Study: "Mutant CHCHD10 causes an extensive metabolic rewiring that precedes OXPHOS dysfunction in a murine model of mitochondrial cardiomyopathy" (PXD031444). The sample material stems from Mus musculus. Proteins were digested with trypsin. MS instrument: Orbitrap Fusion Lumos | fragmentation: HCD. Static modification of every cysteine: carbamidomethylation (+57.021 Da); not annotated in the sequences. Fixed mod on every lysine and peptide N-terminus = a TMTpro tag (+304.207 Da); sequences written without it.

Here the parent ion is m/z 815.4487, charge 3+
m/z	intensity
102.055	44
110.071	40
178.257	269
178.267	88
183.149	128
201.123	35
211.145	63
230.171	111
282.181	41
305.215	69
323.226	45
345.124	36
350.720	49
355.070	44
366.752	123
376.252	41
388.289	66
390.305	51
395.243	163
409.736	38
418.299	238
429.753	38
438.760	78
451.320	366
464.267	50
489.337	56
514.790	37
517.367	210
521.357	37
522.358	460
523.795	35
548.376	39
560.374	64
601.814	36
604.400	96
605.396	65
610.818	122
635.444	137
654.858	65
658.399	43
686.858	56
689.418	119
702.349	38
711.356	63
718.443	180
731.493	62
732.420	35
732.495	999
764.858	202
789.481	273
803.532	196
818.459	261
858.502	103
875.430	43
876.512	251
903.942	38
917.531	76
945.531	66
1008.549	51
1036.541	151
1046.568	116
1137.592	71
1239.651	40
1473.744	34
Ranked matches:
- IVSNASCTTNCLSPLAK, good, 90%
Elemental formula: C91[13C]14H180N24[15N]4O33S2 | Theoretical neutral mass: 2443.3060 Da | Bond coverage: 12 of 16 | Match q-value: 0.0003 | Organism: Mus musculus | Neutral mass: 2443.324 Da | Residues the ladder does not order: T9-S13
What each peak is:
internal PL-CO: 183.149
internal LS: 201.123
internal PL: 211.145
internal PLA: 282.181
whole tag: 305.215
y4++: 366.752
a1: 390.305
b1: 418.299
y1: 451.320
b2: 517.367
y2: 522.358
b3: 604.400
y3: 635.444
b4: 718.443
y4: 732.495
b5: 789.481
b6-H2O: 858.502
b6: 876.512
a7: 1008.549
b7: 1036.541
b8: 1137.592